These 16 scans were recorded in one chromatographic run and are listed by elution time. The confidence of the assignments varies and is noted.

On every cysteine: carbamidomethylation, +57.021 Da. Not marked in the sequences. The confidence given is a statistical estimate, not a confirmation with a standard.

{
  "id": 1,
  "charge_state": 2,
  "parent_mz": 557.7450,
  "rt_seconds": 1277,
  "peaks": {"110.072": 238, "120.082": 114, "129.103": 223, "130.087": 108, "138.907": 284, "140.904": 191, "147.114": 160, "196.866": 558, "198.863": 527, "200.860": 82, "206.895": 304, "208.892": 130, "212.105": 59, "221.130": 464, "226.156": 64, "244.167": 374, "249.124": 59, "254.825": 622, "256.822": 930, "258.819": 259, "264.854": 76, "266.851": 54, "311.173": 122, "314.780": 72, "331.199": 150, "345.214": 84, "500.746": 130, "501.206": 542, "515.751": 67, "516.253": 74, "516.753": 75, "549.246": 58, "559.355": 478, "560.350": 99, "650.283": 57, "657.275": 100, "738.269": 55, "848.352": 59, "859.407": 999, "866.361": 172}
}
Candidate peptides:
  TFTDAESGHK with a sodium ion in place of a proton (+21.982 Da) (unlocalised) | tentative
Matched peaks: 110.07 -> imm H, 120.08 -> imm F, 129.10 -> y1-H2O, 130.09 -> y1-NH3, 147.11 -> y1, 221.13 -> a2, 249.12 -> b2, 650.28 -> y6, 848.35 -> y8-H2O, 866.36 -> y8

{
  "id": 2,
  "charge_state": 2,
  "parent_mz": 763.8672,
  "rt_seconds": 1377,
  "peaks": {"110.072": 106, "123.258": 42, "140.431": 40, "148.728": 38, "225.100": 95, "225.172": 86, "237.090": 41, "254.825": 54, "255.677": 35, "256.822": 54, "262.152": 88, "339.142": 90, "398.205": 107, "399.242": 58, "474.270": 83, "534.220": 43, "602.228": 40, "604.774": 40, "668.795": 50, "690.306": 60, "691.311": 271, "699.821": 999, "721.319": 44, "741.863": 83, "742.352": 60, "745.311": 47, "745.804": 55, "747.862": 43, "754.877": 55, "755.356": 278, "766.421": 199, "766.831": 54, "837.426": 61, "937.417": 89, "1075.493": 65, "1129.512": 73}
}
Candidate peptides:
  SHNIHGDTSSLDSR picked at isotope +1 | tentative
Matched peaks: 110.07 -> imm H, 225.10 -> b2, 262.15 -> y2, 339.14 -> b3, 937.42 -> y9

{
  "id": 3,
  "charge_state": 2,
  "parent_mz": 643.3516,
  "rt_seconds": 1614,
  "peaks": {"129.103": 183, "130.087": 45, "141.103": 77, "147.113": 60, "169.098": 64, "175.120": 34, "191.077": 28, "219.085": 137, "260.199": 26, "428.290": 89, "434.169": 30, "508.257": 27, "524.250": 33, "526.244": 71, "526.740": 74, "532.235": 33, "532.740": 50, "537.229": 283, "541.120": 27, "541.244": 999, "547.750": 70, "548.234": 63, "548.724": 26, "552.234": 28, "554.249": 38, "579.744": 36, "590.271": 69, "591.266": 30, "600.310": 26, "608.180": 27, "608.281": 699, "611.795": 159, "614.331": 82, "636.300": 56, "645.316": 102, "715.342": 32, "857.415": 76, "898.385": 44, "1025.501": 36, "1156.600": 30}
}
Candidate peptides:
  KAGGGDSAAAAPAIK picked at isotope +1 | good
Matched peaks: 129.10 -> y1-H2O, 130.09 -> y1-NH3, 147.11 -> y1, 260.20 -> y2, 428.29 -> y4, 715.34 -> b9, 857.42 -> b11, 1025.50 -> b13, 1156.60 -> y14

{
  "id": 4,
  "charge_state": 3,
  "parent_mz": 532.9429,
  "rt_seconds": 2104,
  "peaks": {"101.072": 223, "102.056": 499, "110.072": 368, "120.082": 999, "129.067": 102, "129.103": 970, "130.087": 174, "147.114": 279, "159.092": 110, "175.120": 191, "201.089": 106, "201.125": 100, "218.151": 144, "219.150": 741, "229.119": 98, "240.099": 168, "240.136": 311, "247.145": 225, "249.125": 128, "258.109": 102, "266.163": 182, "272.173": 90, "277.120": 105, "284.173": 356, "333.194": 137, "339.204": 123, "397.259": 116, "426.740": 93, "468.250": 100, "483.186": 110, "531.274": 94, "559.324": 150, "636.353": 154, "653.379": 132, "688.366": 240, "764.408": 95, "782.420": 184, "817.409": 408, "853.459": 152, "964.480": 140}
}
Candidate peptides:
  EKVEQEAEQQIHK picked at isotope +1 | firm
Matched peaks: 101.07 -> imm Q, 102.06 -> a1, 110.07 -> imm H, 129.10 -> y1-H2O, 130.09 -> y1-NH3, 147.11 -> y1, 240.14 -> b2-H2O, 266.16 -> y2-H2O, 284.17 -> y2, 339.20 -> b3-H2O, 397.26 -> y3, 468.25 -> b4-H2O, 636.35 -> y5-NH3, 653.38 -> y5, 764.41 -> y6-H2O, 782.42 -> y6, 853.46 -> y7

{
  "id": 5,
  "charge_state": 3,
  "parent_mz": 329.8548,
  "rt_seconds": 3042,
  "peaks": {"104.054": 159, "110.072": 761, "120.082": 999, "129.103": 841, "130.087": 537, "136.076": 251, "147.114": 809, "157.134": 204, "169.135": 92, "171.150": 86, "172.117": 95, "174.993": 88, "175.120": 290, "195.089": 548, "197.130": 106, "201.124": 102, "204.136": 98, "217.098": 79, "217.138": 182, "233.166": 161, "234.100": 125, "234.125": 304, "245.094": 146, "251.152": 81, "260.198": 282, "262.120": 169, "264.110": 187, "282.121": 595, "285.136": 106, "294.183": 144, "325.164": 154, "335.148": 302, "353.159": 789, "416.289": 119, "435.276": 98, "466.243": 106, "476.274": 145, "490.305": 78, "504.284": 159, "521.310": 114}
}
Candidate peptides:
  HGSALNFIK picked at isotope +1 | firm
Matched peaks: 110.07 -> imm H, 120.08 -> imm F, 129.10 -> y1-H2O, 130.09 -> y1-NH3, 147.11 -> y1, 195.09 -> b2, 204.14 -> y3(2+), 234.13 -> internal NF-CO, 260.20 -> y2, 262.12 -> internal NF, 264.11 -> b3-H2O, 282.12 -> b3, 325.16 -> a4, 335.15 -> b4-H2O, 353.16 -> b4, 466.24 -> b5, 504.28 -> y4-NH3, 521.31 -> y4

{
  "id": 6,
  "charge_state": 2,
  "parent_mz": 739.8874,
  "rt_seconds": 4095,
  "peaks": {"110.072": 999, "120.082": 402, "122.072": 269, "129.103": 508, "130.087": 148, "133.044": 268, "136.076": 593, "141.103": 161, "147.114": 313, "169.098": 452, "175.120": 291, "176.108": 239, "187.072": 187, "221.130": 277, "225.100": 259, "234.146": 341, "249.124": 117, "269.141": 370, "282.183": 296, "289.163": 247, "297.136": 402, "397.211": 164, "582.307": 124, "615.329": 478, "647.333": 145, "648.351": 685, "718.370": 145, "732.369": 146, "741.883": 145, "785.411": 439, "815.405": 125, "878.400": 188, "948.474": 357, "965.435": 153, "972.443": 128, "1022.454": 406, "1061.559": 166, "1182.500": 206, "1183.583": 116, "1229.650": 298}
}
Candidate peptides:
  FTPALYHPNVYR picked at isotope +1 | firm
Matched peaks: 110.07 -> imm H, 120.08 -> imm F, 136.08 -> imm Y, 141.10 -> internal PA-CO, 169.10 -> internal PA, 175.12 -> y1, 221.13 -> a2, 249.12 -> b2, 282.18 -> internal PAL, 582.31 -> internal PALYH, 615.33 -> y10(2+), 648.35 -> y5, 785.41 -> y6, 948.47 -> y7, 1061.56 -> y8, 1229.65 -> y10

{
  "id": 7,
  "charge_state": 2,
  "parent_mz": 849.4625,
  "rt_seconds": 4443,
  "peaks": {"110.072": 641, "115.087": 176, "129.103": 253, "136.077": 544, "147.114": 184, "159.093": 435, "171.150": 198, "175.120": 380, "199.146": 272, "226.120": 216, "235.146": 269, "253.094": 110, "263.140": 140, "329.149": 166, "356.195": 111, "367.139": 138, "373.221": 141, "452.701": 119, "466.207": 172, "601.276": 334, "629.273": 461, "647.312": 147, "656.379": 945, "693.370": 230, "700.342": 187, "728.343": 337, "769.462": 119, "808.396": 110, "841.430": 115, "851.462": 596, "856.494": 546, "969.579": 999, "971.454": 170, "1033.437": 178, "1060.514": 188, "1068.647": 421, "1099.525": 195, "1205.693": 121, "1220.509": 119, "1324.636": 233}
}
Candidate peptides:
  YVNDHVISIPVSPTR picked at isotope +1 | firm
Matched peaks: 110.07 -> imm H, 136.08 -> imm Y, 175.12 -> y1, 235.15 -> a2, 253.09 -> internal DH, 263.14 -> b2, 329.15 -> internal VND, 356.20 -> y3-NH3, 367.14 -> internal NDH, 373.22 -> y3, 466.21 -> internal VNDH, 601.28 -> a5, 629.27 -> b5, 656.38 -> y6, 700.34 -> a6, 728.34 -> b6, 769.46 -> y7, 841.43 -> b7, 856.49 -> y8, 969.58 -> y9, 1068.65 -> y10

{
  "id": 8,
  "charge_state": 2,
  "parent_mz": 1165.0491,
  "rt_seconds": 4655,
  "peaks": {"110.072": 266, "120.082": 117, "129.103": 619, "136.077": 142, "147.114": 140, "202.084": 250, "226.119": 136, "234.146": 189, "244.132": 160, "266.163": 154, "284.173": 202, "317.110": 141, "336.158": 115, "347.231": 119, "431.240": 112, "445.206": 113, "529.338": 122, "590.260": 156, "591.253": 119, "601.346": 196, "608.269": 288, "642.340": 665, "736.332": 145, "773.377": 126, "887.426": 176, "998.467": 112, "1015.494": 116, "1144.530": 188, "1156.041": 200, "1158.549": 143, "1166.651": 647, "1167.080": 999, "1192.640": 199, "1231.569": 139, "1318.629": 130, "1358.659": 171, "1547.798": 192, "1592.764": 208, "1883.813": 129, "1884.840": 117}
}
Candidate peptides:
  NSDKYQSFTIEQNMPNFHK picked at isotope +1 | firm
Matched peaks: 110.07 -> imm H, 120.08 -> imm F, 129.10 -> y1-H2O, 136.08 -> imm Y, 147.11 -> y1, 202.08 -> b2, 244.13 -> internal DK, 266.16 -> y2-H2O, 284.17 -> y2, 317.11 -> b3, 336.16 -> internal SFT, 431.24 -> y3, 445.21 -> b4, 590.26 -> b5-H2O, 608.27 -> b5, 642.34 -> y5, 736.33 -> b6, 773.38 -> y6, 887.43 -> y7, 998.47 -> y8-NH3, 1015.49 -> y8, 1144.53 -> y9, 1156.04 -> precursor-NH3(2+), 1358.66 -> y11, 1592.76 -> y13

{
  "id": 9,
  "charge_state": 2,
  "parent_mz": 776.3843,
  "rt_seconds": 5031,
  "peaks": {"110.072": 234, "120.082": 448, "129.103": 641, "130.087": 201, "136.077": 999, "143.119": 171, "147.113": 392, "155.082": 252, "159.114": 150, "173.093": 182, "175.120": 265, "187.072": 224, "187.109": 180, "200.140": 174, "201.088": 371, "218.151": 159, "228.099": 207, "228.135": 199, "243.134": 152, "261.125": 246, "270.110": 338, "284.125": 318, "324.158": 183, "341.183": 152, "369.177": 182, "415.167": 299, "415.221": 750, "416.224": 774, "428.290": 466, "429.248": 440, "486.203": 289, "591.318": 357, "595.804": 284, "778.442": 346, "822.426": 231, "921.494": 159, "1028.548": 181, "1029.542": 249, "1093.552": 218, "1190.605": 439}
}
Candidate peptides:
  STGEFSGPMVEPLAK picked at isotope +2 | fair
Matched peaks: 120.08 -> imm F, 129.10 -> y1-H2O, 130.09 -> y1-NH3, 147.11 -> y1, 200.14 -> y2-H2O, 218.15 -> y2, 228.10 -> b3-H2O, 428.29 -> y4, 1028.55 -> y10, 1029.54 -> y10 13C

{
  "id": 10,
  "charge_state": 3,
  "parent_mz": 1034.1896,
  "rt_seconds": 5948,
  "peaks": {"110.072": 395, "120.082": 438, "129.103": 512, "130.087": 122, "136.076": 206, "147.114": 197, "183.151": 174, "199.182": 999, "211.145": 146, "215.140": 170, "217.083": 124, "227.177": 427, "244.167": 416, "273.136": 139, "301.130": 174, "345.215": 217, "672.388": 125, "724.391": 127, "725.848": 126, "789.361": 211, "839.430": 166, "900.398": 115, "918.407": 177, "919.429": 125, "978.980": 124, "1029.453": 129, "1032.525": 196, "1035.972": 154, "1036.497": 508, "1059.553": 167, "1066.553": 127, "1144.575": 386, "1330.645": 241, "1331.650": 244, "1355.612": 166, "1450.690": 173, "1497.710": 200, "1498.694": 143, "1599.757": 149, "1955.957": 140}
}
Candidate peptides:
  LIESETDEKVPLFTTDTN[Deamidated]NIDEHLTPK | fair
  LIESETDEKVPLFTTDTNNIDEHLTPK picked at isotope +1 | speculative
Either deamidation, or the instrument picked a heavier isotope.
Matched peaks, assuming the first: 110.07 -> imm H, 120.08 -> imm F, 129.10 -> y1-H2O, 130.09 -> y1-NH3, 147.11 -> y1, 183.15 -> internal PL-CO, 199.18 -> a2, 211.15 -> internal PL, 215.14 -> internal LT, 217.08 -> internal ES, 227.18 -> b2, 244.17 -> y2, 345.22 -> y3, 724.39 -> y6, 839.43 -> y7, 978.98 -> y17(2+), 1066.55 -> y9, 1144.58 -> b10, 1498.69 -> y13, 1599.76 -> y14

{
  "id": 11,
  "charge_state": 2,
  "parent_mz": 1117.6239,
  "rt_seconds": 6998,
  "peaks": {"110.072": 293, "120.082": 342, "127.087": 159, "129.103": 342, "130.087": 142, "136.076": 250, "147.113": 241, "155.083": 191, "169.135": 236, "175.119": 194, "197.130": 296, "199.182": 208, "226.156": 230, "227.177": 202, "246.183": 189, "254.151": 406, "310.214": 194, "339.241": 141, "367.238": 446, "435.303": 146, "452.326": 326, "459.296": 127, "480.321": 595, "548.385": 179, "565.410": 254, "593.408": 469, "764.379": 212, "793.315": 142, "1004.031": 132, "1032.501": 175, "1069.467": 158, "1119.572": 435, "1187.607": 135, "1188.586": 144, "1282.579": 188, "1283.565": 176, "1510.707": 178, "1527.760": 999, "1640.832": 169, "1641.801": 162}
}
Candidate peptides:
  LIGPVLLPQDHDEAYLNVVK picked at isotope +1 | good
Matched peaks: 110.07 -> imm H, 127.09 -> internal GP-CO, 129.10 -> y1-H2O, 130.09 -> y1-NH3, 136.08 -> imm Y, 147.11 -> y1, 155.08 -> internal GP, 169.14 -> internal PV-CO, 197.13 -> internal PV, 199.18 -> a2, 227.18 -> b2, 246.18 -> y2, 254.15 -> internal GPV, 310.21 -> internal PVL, 367.24 -> internal IGPV, 452.33 -> a5, 459.30 -> y4, 480.32 -> b5, 565.41 -> a6, 593.41 -> b6, 764.38 -> y13(2+), 1004.03 -> y18(2+), 1187.61 -> y10, 1510.71 -> y13-NH3, 1527.76 -> y13, 1640.83 -> y14

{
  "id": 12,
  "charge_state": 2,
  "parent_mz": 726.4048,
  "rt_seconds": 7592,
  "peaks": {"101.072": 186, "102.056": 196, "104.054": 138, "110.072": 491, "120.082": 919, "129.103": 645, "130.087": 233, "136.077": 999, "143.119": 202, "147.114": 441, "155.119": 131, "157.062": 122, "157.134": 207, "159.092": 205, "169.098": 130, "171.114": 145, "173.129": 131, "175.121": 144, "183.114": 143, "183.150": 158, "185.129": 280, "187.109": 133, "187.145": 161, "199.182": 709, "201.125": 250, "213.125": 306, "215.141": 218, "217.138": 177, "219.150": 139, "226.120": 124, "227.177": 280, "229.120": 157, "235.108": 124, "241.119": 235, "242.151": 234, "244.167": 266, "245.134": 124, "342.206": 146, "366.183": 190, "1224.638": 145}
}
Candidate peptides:
  IIDFGLSNLYAPK picked at isotope +1 | tentative
Matched peaks: 120.08 -> imm F, 129.10 -> y1-H2O, 130.09 -> y1-NH3, 136.08 -> imm Y, 147.11 -> y1, 199.18 -> a2, 227.18 -> b2, 244.17 -> y2, 342.21 -> b3, 1224.64 -> y11

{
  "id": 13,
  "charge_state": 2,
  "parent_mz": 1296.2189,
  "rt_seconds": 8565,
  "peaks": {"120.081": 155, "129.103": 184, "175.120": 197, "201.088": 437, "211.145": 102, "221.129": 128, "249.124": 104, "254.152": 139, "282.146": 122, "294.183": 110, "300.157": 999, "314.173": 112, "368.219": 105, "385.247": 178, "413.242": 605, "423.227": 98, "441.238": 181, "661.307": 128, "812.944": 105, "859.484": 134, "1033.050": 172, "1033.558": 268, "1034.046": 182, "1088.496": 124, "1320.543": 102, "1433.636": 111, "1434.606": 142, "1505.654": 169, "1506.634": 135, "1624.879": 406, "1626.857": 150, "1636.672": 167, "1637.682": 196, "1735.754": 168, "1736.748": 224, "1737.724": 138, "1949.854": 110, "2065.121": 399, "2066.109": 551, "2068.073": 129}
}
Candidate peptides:
  EAVILPLTEPELFAAHSSLIQSPK picked at isotope +1 | good
Matched peaks: 120.08 -> imm F, 129.10 -> y1-H2O, 201.09 -> b2, 211.15 -> internal LP, 282.15 -> b3-H2O, 300.16 -> b3, 314.17 -> y3-NH3, 385.25 -> a4, 413.24 -> b4, 441.24 -> internal PLTE, 812.94 -> y15(2+), 1033.05 -> y19(2+), 1033.56 -> y19(2+) 13C, 1624.88 -> y15, 2065.12 -> y19, 2066.11 -> y19 13C

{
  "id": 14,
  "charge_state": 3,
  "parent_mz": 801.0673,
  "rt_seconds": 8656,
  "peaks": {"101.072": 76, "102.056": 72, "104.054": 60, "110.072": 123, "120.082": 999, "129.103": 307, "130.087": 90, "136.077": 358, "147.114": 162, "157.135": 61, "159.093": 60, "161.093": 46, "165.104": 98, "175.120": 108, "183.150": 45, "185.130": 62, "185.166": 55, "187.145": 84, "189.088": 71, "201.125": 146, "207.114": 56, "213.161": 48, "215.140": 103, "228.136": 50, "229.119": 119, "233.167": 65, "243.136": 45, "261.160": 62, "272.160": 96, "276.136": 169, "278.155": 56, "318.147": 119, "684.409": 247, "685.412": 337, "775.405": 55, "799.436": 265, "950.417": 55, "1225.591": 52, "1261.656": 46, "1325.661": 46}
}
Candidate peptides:
  TSFISALVQFQNLHNYEEMK picked at isotope +2 | tentative
Matched peaks: 101.07 -> imm Q, 102.06 -> imm E, 104.05 -> imm M, 110.07 -> imm H, 120.08 -> imm F, 129.10 -> y1-H2O, 130.09 -> y1-NH3, 136.08 -> imm Y, 147.11 -> y1, 157.14 -> internal AL-CO, 161.09 -> a2, 185.13 -> internal AL, 185.17 -> internal LV-CO, 189.09 -> b2, 201.13 -> internal IS, 213.16 -> internal LV, 228.14 -> internal VQ, 233.17 -> internal FI-CO, 261.16 -> internal FI, 272.16 -> internal ISA, 276.14 -> internal QF, 278.16 -> y2, 318.15 -> b3-H2O, 950.42 -> y7

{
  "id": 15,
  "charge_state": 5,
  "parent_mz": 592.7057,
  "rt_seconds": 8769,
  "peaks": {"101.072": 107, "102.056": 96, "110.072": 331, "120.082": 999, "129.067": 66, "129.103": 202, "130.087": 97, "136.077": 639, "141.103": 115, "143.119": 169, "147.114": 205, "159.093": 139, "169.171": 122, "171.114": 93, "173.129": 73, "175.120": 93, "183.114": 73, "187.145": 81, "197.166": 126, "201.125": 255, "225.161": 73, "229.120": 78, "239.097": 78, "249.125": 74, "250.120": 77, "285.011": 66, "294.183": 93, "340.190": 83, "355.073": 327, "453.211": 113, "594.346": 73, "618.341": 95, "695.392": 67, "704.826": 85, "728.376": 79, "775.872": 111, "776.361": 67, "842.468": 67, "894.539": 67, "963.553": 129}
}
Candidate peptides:
  QNLDPFNYYTDKEIWHALELAHLK picked at isotope +1 | tentative
  SLQDDKLLSNDDAKVNEICVIGGNTIK | speculative
Another sequence also explains some of the peaks.
Matched peaks, assuming the first: 101.07 -> a1, 102.06 -> imm E, 110.07 -> imm H, 120.08 -> imm F, 129.10 -> y1-H2O, 130.09 -> y1-NH3, 136.08 -> imm Y, 147.11 -> y1, 159.09 -> imm W, 201.13 -> internal LD-CO, 229.12 -> internal LD, 453.21 -> b4-H2O, 894.54 -> y8

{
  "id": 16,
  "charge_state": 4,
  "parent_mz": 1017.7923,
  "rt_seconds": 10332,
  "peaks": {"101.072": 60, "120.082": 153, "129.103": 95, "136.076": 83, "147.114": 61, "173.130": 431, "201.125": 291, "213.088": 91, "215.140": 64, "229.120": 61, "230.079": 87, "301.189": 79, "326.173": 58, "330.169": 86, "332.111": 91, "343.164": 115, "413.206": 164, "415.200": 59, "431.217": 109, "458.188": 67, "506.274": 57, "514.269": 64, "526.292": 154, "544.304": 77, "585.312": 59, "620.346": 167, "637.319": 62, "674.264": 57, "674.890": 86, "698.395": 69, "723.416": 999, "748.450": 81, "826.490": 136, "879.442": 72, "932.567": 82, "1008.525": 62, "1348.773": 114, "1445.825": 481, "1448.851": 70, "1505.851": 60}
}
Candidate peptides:
  SIETILVPHTVAMIEQATDDINDIPPGYVALKPTGFAK picked at isotope +3 | fair
  SIETILVPHTVAMIEQATDDIN[Deamidated]DIPPGYVALKPTGFAK picked at isotope +2 | speculative
Either deamidation, or the instrument picked a heavier isotope.
Matched peaks, assuming the first: 101.07 -> imm Q, 120.08 -> imm F, 129.10 -> y1-H2O, 136.08 -> imm Y, 147.11 -> y1, 173.13 -> a2, 201.13 -> b2, 215.14 -> internal TI, 229.12 -> internal DI, 230.08 -> internal ND, 326.17 -> internal DIP, 330.17 -> b3, 332.11 -> internal TDD, 343.16 -> internal DIN, 413.21 -> b4-H2O, 415.20 -> internal PPGY, 431.22 -> b4, 458.19 -> internal DDIN, 506.27 -> internal PHTVA, 514.27 -> internal PPGYV, 526.29 -> b5-H2O, 544.30 -> b5, 620.35 -> y6, 637.32 -> internal PHTVAM, 674.89 -> y13(2+), 723.42 -> y14(2+), 932.57 -> y9, 1348.77 -> y13, 1445.83 -> y14, 1505.85 -> b14

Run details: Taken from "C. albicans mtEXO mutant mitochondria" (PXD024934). The sample was obtained from Candida albicans. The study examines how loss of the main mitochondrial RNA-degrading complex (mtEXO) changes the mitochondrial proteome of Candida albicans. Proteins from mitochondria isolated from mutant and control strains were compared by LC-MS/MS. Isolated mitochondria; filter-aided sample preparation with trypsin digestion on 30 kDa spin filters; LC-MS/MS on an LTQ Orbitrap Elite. Conditions of this sample: material: isolated mitochondria; extract: FASP trypsin digest. Cleavage enzyme: trypsin. Setup: LTQ Orbitrap Elite, HCD.